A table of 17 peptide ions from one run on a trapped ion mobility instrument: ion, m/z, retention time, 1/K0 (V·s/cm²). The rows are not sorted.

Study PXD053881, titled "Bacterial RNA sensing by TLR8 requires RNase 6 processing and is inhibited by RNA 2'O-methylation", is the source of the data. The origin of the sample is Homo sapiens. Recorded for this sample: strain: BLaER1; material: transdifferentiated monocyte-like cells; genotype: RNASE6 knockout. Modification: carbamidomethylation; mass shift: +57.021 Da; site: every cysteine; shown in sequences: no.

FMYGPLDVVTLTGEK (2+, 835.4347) RT 84.0 min; 1/K0 = 1.082
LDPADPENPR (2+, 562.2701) RT 17.7 min; 1/K0 = 0.862
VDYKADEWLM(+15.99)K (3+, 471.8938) RT 41.8 min; 1/K0 = 0.773
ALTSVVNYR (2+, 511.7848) RT 34.1 min; 1/K0 = 0.867
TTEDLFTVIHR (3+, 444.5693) RT 57.3 min; 1/K0 = 0.750
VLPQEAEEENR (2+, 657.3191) RT 15.0 min; 1/K0 = 0.944
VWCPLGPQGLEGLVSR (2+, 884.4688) RT 84.2 min; 1/K0 = 1.090
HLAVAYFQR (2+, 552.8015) RT 31.8 min; 1/K0 = 0.886
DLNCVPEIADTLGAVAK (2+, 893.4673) RT 83.2 min; 1/K0 = 1.104
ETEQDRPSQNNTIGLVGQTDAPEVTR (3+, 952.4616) RT 46.3 min; 1/K0 = 0.975
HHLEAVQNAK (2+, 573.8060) RT 2.7 min; 1/K0 = 0.906
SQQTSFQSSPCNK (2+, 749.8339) RT 9.5 min; 1/K0 = 0.976
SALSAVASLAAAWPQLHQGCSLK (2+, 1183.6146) RT 85.7 min; 1/K0 = 1.392
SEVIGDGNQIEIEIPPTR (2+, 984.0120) RT 71.3 min; 1/K0 = 1.133
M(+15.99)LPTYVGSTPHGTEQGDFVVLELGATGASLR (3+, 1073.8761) RT 82.7 min; 1/K0 = 1.117
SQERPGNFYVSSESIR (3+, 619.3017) RT 35.2 min; 1/K0 = 0.820
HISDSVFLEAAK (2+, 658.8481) RT 41.9 min; 1/K0 = 0.959